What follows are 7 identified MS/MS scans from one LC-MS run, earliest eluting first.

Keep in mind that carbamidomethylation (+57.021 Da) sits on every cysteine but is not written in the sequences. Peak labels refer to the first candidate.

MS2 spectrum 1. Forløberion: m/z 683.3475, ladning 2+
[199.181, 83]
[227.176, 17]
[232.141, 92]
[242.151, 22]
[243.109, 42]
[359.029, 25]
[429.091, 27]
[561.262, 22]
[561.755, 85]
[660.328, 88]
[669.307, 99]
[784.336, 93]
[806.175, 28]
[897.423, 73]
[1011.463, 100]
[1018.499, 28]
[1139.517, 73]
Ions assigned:
* 199.181 = a2
* 227.176 = b2
* 232.141 = y2
* 242.151 = int IQ
* 243.109 = int QN
* 561.262 = y10-H2O++
* 561.755 = y10-NH3++
* 669.307 = y6
* 784.336 = y7
* 897.423 = y8
* 1011.463 = y9
* 1139.517 = y10
Leading candidate: LIQNLDANHDGR, 0.99
Theoretical neutral mass: 1364.6797 Da
Matched intensity: 80%
Bonds covered: 6 of 11
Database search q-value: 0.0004

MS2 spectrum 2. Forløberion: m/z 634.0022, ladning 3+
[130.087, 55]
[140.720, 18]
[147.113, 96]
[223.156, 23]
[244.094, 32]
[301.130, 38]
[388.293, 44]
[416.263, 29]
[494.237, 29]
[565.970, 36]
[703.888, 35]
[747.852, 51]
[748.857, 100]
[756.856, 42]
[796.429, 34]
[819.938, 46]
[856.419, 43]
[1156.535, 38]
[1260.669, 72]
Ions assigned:
* 130.087 = y1-NH3
* 147.113 = y1
* 244.094 = b2
* 301.130 = int HY
* 388.293 = y3
* 494.237 = b4
* 703.888 = y12++
* 747.852 = b13-H2O++
* 756.856 = b13++
Leading candidate: ENLHYTTVADRPDIKK, 0.90
Theoretical neutral mass: 1898.9850 Da
Matched intensity: 49%
Bonds covered: 4 of 15
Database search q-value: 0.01

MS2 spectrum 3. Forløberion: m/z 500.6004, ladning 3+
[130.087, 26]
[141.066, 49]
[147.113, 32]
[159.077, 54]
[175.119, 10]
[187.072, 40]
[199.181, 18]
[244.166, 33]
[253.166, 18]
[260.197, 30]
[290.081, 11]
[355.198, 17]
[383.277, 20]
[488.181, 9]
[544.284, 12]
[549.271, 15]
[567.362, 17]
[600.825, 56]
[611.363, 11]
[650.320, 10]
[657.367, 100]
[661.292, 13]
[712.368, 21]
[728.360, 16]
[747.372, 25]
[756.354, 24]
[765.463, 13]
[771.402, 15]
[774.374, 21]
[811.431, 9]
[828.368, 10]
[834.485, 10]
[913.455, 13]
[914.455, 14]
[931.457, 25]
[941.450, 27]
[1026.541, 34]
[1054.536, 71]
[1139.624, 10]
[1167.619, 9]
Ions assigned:
* 130.087 = y1-NH3
* 147.113 = y1
* 159.077 = a2
* 187.072 = b2
* 260.197 = y2
* 290.081 = int CE
* 383.277 = int LLR
* 488.181 = int PTCE
* 544.284 = y9++
* 549.271 = y4
* 600.825 = y10++
* 650.320 = y5
* 657.367 = y11++
* 747.372 = y6
* 913.455 = y8-H2O
* 914.455 = y8-H2O 13C
* 931.457 = y8
Leading candidate: GELLRPSPTCEIK, 0.99
Theoretical neutral mass: 1498.7814 Da
Matched intensity: 51%
Bonds covered: 9 of 12
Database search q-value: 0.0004

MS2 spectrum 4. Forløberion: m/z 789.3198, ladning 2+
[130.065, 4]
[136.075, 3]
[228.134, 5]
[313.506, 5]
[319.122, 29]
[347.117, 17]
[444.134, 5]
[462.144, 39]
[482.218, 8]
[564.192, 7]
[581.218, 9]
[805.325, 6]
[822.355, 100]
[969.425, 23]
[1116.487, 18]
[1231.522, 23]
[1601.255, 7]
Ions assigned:
* 319.122 = a2
* 347.117 = b2
* 444.134 = b3-H2O
* 462.144 = b3
* 482.218 = y3
* 805.325 = y7-NH3
* 822.355 = y7
* 969.425 = y8
* 1116.487 = y9
* 1231.522 = y10
Leading candidate: CWDFFPAGDCFR, 0.90
Theoretical neutral mass: 1576.6228 Da
Matched intensity: 87%
Bonds covered: 5 of 11
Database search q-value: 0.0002

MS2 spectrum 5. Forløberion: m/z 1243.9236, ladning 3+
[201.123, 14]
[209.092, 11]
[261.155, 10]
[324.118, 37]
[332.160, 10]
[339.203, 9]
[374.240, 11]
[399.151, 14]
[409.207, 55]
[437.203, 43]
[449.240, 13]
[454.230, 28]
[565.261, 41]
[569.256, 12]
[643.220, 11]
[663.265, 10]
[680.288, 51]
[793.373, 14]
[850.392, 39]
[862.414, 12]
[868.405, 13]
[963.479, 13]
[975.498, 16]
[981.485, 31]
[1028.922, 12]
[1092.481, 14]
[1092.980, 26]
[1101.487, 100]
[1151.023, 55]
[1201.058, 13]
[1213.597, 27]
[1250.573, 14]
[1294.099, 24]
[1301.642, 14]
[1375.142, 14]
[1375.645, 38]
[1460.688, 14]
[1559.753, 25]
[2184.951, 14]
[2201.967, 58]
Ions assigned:
* 209.092 = b2-H2O
* 261.155 = y2
* 324.118 = b3-H2O
* 374.240 = y3
* 399.151 = int PDAD
* 437.203 = b4-H2O
* 449.240 = int YSVV
* 454.230 = int PDLQ
* 565.261 = b5-H2O
* 569.256 = int PDLQD
* 643.220 = int PDADED
* 680.288 = b6-H2O
* 793.373 = b7-H2O
* 850.392 = b8-H2O
* 862.414 = y7
* 868.405 = b8
* 963.479 = b9-H2O
* 975.498 = y8
* 981.485 = b9
* 1092.481 = y20-H2O++
* 1092.980 = y20-NH3++
* 1101.487 = y20++
* 1151.023 = y21++
* 1213.597 = y10
* 1375.142 = y25++
* 1375.645 = y25++ 13C
* 1559.753 = y14
* 2184.951 = y20-NH3
* 2201.967 = y20
Leading candidate: EPDLQDLGIYSVVVPDADEDTSASHTLTEEELNK, 0.90
Theoretical neutral mass: 3728.7429 Da
Matched intensity: 81%
Bonds covered: 10 of 33
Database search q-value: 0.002

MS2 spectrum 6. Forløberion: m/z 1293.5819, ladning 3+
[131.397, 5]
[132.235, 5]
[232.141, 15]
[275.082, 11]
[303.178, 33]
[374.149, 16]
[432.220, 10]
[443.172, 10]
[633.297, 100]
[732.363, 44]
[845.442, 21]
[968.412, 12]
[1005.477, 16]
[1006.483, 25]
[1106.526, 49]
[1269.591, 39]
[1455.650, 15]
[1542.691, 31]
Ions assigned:
* 232.141 = y2
* 275.082 = b2
* 303.178 = y3
* 374.149 = b3
* 432.220 = y4
* 443.172 = b4-H2O
* 633.297 = y6
* 732.363 = y7
* 845.442 = y8
* 1005.477 = y9
* 1106.526 = y10
* 1269.591 = y11
* 1455.650 = y13
* 1542.691 = y14
Leading candidate: CNVSLQDSVGELELFDVDTSQSGEYTCIVSNEAGR, 0.90
Theoretical neutral mass: 3877.7258 Da
Matched intensity: 90%
Bonds covered: 13 of 34
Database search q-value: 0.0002

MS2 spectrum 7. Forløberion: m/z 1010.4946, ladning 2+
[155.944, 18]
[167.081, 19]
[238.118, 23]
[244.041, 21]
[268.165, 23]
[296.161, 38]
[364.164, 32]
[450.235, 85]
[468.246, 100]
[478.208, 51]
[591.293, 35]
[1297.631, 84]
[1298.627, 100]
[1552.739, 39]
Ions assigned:
* 268.165 = a3
* 296.161 = b3
* 364.164 = y3
* 450.235 = b5-H2O
* 468.246 = b5
* 478.208 = y4
* 591.293 = y5
* 1297.631 = y11
* 1298.627 = y11 13C
* 1552.739 = y14
Leading candidate: (pyro)-QALATPSAPYDFALLNCGK, 0.90
Theoretical neutral mass: 2018.9772 Da
Matched intensity: 88%
Bonds covered: 6 of 18
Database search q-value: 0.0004

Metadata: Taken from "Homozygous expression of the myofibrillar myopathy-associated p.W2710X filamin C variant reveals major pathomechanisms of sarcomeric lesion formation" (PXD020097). The material is from Mus musculus. Recorded for this sample: material: soleus muscle fiber sarcoplasm, laser-microdissected; extract: tryptic digest. Protease: trypsin. Spectra from Q Exactive.